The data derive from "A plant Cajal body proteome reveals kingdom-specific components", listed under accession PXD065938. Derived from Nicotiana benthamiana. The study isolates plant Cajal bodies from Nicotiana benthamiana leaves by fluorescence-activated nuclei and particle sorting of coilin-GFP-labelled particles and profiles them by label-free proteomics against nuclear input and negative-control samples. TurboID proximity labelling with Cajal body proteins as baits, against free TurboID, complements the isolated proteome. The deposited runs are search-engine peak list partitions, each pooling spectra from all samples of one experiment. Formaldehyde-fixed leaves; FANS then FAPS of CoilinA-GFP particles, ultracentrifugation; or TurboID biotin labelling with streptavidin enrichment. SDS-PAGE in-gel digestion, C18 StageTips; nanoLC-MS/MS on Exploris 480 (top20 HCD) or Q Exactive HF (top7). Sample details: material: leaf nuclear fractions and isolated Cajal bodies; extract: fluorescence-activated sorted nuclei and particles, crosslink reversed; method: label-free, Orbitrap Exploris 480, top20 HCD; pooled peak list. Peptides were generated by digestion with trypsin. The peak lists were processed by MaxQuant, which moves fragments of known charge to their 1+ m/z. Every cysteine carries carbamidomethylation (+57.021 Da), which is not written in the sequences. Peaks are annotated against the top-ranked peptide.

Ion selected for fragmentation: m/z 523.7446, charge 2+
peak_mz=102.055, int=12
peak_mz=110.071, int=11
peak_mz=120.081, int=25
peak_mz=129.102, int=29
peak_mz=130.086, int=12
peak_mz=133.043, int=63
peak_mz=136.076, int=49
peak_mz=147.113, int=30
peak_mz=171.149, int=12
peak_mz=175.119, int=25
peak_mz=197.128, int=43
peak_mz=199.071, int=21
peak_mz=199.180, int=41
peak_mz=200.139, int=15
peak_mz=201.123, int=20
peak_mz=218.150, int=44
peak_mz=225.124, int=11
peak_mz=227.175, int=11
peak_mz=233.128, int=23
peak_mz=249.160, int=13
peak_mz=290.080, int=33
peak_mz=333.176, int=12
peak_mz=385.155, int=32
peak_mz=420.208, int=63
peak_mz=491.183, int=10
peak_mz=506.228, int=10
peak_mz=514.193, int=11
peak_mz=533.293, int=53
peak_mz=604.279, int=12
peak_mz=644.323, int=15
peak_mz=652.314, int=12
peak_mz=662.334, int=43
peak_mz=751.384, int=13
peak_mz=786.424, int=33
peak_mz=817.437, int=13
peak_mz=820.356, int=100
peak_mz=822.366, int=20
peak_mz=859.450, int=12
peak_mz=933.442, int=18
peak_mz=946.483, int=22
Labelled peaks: imm. E at 102.055, y1-H2O at 129.102, y1-NH3 at 130.086, imm. C(cam) at 133.043, y1 at 147.113, a2 at 197.128, y2-H2O at 200.139, y2-NH3 at 201.123, y2 at 218.150, b2 at 225.124, y3 at 333.176, b3 at 385.155, y4 at 420.208, b4 at 514.193, y5 at 533.293, y6-H2O at 644.323, y6 at 662.334, y7 at 822.366
First choice: [Gln->pyro-Glu]-QICEISDAK [almost certain]
Chemical formula: C43H71N11O17S
Calculated mass: 1045.4750 Da
Backbone bonds with an ion: 7 of 8
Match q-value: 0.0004
Measured neutral mass: 1045.475 Da
Residues whose order the peaks leave open: Q1-I2